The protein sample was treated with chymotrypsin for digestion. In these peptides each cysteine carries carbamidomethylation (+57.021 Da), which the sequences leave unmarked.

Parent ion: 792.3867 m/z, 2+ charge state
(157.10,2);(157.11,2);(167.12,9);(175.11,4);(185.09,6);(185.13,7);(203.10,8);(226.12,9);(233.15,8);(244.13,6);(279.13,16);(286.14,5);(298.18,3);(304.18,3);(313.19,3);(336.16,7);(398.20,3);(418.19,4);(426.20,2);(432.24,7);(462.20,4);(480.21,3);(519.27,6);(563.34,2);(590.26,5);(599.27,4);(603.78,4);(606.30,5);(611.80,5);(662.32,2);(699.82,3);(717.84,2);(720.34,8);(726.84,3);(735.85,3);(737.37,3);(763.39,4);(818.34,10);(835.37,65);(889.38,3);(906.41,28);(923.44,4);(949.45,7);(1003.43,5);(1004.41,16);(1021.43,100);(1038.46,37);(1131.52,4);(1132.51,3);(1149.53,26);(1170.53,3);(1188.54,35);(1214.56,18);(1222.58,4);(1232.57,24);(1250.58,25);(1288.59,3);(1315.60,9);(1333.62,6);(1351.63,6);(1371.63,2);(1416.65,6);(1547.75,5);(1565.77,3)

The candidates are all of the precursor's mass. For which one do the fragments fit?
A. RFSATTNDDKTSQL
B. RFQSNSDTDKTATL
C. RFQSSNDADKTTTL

The answer is C, RFQSSNDADKTTTL. The b and y ion matches total 2 for A, 9 for B and 15 for C.

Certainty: secure
What each peak is: y2+ 233.15, y5+ 563.34, b2+ 304.18, b3+ 432.24, b4+ 519.27, b5+ 606.30, b6+ 720.34, b7+ 835.37, b7++ 418.19, b8+ 906.41, b9+ 1021.43, b10+ 1149.53, b11+ 1250.58, b12+ 1351.63, b13++ 726.84, b7-NH3+ 818.34, b8-NH3+ 889.38, b9-H2O+ 1003.43, b9-NH3+ 1004.41, b10-H2O+ 1131.52, b10-NH3+ 1132.51, b11-H2O+ 1232.57, b12-H2O+ 1333.62, b13-H2O++ 717.84, a11+ 1222.58, int TT-CO 175.11, int TT-H2O 185.09, int TT 203.10, int DK 244.13